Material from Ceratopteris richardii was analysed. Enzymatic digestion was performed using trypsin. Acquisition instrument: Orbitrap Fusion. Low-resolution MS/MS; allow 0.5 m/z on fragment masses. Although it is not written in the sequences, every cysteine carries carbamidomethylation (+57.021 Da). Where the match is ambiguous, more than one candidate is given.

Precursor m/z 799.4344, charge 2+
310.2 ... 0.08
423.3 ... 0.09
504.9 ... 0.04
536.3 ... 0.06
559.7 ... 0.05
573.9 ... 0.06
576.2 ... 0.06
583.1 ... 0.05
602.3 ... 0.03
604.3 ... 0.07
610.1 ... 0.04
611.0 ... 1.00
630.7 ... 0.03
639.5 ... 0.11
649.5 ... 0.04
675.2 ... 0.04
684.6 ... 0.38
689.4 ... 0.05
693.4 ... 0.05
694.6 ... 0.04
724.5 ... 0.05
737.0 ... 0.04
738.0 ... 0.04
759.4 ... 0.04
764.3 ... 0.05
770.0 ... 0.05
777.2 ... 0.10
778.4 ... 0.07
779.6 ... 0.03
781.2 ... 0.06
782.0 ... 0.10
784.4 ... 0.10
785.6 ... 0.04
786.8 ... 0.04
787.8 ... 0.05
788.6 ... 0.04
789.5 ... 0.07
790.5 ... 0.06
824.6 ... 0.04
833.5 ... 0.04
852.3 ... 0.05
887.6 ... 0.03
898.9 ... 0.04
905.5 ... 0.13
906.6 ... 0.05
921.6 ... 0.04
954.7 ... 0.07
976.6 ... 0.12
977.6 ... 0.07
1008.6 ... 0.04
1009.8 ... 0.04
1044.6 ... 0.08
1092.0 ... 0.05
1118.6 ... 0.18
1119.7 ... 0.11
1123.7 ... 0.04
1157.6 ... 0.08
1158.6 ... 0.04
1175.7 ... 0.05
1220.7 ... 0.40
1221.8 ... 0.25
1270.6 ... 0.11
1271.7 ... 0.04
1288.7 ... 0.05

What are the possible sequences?
ETFPFAQQLLIYK
Confidence in the match: 99%

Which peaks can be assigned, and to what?
310.2 → y2
423.3 → y3
536.3 → y4
649.5 → y5
905.5 → y7
976.6 → y8
1123.7 → y9
1220.7 → y10
611.0 → y10++
684.6 → y11++
693.4 → b6
1175.7 → b10
1288.7 → b11
887.6 → y7-H2O
604.3 → b5-H2O
1044.6 → b9-H2O
1157.6 → b10-H2O
1270.6 → b11-H2O
906.6 → y7 iso1
977.6 → y8 iso1
1221.8 → y10 iso1

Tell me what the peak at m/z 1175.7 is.
m/z 1175.7: b10, the first 10 residues (ETFPFAQQLL), charge 1+.

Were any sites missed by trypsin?
No, none.

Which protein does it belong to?
Ubiquitin receptor RAD23 (KP509_18G040300, A0A8T2SNW9), residues 37 to 49.

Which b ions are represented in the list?
b6, b10 and b11.